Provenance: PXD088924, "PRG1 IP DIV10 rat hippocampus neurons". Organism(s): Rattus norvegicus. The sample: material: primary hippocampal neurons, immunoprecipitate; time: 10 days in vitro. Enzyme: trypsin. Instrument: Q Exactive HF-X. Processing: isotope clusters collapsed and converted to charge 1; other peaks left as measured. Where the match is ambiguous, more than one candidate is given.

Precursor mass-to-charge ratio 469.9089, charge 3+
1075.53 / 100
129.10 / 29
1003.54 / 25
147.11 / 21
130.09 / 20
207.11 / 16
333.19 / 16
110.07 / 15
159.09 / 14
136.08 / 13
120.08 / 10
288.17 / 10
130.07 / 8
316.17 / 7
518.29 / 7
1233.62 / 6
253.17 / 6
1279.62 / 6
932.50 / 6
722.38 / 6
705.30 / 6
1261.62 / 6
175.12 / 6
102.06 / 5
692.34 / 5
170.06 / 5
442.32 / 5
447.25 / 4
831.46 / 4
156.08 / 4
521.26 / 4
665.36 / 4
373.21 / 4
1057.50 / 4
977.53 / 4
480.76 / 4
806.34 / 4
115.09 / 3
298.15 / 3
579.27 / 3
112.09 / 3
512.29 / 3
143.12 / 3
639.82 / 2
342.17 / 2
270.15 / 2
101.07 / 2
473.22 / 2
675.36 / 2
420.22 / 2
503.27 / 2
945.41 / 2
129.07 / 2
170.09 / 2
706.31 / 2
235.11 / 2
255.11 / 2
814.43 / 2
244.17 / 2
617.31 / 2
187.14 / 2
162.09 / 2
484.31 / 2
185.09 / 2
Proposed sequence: IRNQYREDWK
Probability correct: 99%
Chemical formula: C62H94N20O18 | Calculated monoisotopic mass: 1406.7055 Da | Matched intensity: 55% | Bonds covered: 7 of 9 | Measured neutral mass: 1406.705 Da
Marked peaks: 101.07 [imm. Q]; 102.06 [imm. E]; 112.09 [imm. R-NH3]; 129.10 [y1-H2O+]; 130.09 [y1-NH3+]; 136.08 [imm. Y]; 147.11 [y1+]; 159.09 [imm. W]; 253.17 [b2-NH3+]; 316.17 [y2-NH3+]; 333.19 [y2+]; 342.17 [y7+++]; 480.76 [b7++]; 512.29 [b4+]; 675.36 [b5+]; 814.43 [b6-NH3+]; 831.46 [b6+]; 1057.50 [b8-H2O+]; 1075.53 [b8+]; 1261.62 [b9+]